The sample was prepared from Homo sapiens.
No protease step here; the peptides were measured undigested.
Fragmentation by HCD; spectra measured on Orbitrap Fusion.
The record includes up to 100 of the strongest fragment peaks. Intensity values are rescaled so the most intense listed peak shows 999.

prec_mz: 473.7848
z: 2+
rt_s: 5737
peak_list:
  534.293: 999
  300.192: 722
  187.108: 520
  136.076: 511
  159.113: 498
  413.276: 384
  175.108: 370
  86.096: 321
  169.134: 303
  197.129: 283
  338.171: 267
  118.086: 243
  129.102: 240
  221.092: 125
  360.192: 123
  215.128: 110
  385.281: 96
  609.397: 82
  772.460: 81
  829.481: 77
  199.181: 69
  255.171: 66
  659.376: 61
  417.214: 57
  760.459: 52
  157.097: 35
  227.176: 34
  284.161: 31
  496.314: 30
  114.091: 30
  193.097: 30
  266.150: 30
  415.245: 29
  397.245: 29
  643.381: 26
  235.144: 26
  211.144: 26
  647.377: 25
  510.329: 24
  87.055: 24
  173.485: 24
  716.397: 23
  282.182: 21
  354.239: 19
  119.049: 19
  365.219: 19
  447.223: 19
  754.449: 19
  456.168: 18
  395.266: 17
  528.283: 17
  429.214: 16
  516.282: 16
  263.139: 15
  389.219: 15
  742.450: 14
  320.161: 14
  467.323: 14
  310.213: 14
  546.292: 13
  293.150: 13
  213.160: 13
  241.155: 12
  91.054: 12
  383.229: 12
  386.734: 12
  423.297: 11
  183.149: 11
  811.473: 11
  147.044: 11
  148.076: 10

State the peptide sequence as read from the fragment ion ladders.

The precursor appears at m/z 473.7848 with charge 2+; its neutral mass is 945.555 Da.

Here is the y series, read from the C-terminus and starting from water plus a proton (19.018):
y1 118.086: +99.068 = V
y2 175.108: +57.022 = G
y3 338.171: +163.063 = Y
y5 534.293: +196.122 = possibly P + V (order not shown)
y6 647.377: +113.084 = L/I
y7 760.459: +113.082 = L/I
Beyond the last y ion, up to the whole peptide (MH+): 186.10 = possibly S + V (order not shown)

b fragments, read from the N-terminus, starting with one proton (1.007):
b2 187.108: +186.101 = possibly S + V (order not shown)
b3 300.192: +113.084 = L/I
b4 413.276: +113.084 = L/I
b5 510.329: +97.053 = P
b6 609.397: +99.068 = V
b7 772.460: +163.063 = Y
b8 829.481: +57.021 = G
MH+ less water exceeds the last b ion by 99.07, corresponding to V

Sequence with mass gaps: <gap 186.101>LLPVYGV. L stands for leucine or isoleucine, which have the same mass.

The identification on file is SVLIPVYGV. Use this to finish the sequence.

186.101 Da is SV, whose residues add up to 186.100.
Calculated mass 945.554 Da; observed 945.555 Da.

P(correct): 99%
Fragment ions:
ion	m/z
immonium L/I	86.096
y(1)+	118.086
immonium Y	136.076
y(2)-H2O+	157.097
a(2)+	159.113
internal PV-CO	169.134
y(2)+	175.108
internal IP-CO	183.149
b(2)+	187.108
internal YG-CO	193.097
internal PV	197.129
internal LI-CO	199.181
internal IP	211.144
internal VL	213.160
internal YG	221.092
internal LI	227.176
internal VY-CO	235.144
internal VY	263.139
b(3)-H2O+	282.182
b(3)+	300.192
internal IPV	310.213
y(3)-H2O+	320.161
y(3)+	338.171
internal PVY	360.192
a(4)+	385.281
b(4)-H2O+	395.266
b(4)+	413.276
internal PVYG	417.214
internal VLIP	423.297
b(5)+	510.329
y(5)+	534.293
b(6)+	609.397
y(6)+	647.377
b(7)-H2O+	754.449
y(7)+	760.459
b(7)+	772.460
b(8)-H2O+	811.473
b(8)+	829.481